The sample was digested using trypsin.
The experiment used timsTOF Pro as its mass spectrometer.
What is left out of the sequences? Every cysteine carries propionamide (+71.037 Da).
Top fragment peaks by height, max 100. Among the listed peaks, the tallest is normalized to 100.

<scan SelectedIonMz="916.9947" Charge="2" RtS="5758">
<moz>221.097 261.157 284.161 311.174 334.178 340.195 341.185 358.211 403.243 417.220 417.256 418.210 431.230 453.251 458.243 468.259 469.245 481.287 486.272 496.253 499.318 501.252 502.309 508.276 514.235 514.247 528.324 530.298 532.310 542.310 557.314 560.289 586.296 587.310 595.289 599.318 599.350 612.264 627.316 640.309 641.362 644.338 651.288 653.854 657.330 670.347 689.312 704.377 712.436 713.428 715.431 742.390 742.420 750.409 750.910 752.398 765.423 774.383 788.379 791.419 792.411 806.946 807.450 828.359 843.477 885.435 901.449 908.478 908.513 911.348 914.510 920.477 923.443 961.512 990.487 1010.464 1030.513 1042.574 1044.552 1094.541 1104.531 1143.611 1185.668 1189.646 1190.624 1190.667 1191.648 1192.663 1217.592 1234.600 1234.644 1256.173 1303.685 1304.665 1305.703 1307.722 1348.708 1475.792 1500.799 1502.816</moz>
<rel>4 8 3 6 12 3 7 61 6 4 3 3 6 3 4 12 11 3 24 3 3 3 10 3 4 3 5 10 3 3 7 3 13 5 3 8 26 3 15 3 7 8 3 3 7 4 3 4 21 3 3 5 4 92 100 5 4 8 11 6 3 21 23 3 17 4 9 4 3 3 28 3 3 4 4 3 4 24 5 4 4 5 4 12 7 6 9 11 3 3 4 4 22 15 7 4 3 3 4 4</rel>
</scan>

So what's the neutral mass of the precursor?
1831.975 Da = 2 × (m/z − 1.00728).

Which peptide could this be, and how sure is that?
YGLPVNFQAMLLQPNK - 99%

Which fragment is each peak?
261.157 y2
311.174 PVN internal
334.178 b3
341.185 y3-NH3
358.211 y3
431.230 b4
458.243 PVNF internal
468.259 y4-H2O
469.245 y4-NH3
486.272 y4
530.298 b5
586.296 PVNFQ internal
599.350 y5
627.316 b6-NH3
644.338 b6
712.436 y6
750.409 y13 2+
750.910 y13 2+ iso1
774.383 b7-NH3
791.419 b7
806.946 y14 2+
807.450 y14 2+ iso1
843.477 y7
901.449 b8-H2O
908.478 parent-NH3 2+
914.510 y8
990.487 b9
1042.574 y9
1104.531 b10-NH3
1189.646 y10
1217.592 b11-NH3
1234.644 b11
1303.685 y11
1475.792 b13

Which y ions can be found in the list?
y2, y3, y4, y5, y6, y7, y8, y9, y10, y11, y13 and y14.

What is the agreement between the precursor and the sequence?
That is an error of +5.1 ppm, since the calculated m/z is 916.9900.

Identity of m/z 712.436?
m/z 712.436 is labelled y6, which refers to the last 6 residues (LLQPNK), charge 1+.